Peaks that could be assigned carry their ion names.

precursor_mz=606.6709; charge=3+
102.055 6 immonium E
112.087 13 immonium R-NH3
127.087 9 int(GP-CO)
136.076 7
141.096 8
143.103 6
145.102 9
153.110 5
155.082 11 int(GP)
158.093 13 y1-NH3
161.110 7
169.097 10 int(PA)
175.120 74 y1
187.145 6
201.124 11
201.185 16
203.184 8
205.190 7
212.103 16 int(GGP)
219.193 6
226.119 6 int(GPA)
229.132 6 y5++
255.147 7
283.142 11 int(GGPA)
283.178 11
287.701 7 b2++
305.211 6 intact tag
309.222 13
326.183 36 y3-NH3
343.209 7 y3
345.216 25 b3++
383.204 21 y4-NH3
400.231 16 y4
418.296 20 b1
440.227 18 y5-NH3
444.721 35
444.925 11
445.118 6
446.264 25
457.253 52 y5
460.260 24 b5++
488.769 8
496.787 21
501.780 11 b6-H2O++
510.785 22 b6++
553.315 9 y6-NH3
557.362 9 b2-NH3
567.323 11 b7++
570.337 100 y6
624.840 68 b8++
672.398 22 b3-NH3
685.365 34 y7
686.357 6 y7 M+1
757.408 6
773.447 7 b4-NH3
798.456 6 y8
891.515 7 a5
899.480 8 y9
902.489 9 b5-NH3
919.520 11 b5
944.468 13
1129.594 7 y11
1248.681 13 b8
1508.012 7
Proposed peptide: [iTRAQ8plex]-LRDTETLDLGGPAR (confidence 99%)
Bond coverage: 11 of 13 | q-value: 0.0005

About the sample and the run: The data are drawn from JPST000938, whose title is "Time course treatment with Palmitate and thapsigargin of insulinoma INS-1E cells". Derived from Rattus rattus. Recorded for this sample: material: INS-1E insulinoma cells; strain: INS-1E. The proteins were cleaved with trypsin. The instrument was LTQ Orbitrap Velos, and the fragmentation method was HCD.